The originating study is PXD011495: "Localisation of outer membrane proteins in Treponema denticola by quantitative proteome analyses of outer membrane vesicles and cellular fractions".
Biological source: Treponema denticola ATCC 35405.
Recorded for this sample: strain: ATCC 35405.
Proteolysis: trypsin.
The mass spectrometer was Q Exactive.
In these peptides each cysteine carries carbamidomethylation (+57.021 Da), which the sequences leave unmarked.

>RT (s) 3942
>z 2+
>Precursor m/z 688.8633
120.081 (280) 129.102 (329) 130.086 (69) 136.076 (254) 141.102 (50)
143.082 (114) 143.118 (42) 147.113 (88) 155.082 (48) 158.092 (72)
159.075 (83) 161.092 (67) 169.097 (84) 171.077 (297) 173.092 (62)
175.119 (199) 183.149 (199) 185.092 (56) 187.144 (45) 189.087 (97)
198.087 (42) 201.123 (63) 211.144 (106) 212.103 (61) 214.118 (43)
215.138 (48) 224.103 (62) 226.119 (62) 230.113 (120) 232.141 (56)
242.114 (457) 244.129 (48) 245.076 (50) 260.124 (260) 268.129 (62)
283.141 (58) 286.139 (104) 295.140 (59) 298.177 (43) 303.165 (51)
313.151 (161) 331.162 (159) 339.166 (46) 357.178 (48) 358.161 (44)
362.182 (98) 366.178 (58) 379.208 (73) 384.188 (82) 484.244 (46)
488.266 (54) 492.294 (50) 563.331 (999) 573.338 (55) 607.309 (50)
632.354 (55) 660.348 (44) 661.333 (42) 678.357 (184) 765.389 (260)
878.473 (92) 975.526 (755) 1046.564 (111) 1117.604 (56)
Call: TSAAAPLSN[Deamidated]AIFGR, 0.99
Molecular formula: C60H97N17O20
Intensity explained: 75%
Organism: Treponema denticola
Neutral mass: 1375.712 Da
Ion assignments: 175.119: y1; 232.141: y2; 379.208: y3; 492.294: y4; 563.331: y5; 678.357: y6; 765.389: y7; 878.473: y8; 975.526: y9; 488.266: y9²⁺; 1046.564: y10; 1117.604: y11; 189.087: b2; 260.124: b3; 331.162: b4; 158.092: y1-NH3; 362.182: y3-NH3; 661.333: y6-NH3; 171.077: b2-H2O; 242.114: b3-H2O; 313.151: b4-H2O; 384.188: b5-H2O; 161.092: a2; 303.165: a4; 141.102: int(AP-CO); 143.082: int(AA); 159.075: int(SA); 169.097: int(AP); 183.149: int(PL-CO); 201.123: int(LS); 211.144: int(PL); 212.103: int(SAA-H2O); 214.118: int(AAA); 230.113: int(SAA); 298.177: int(PLS); 484.244: int(PLSN[Deamidated]A); 120.081: Imm-F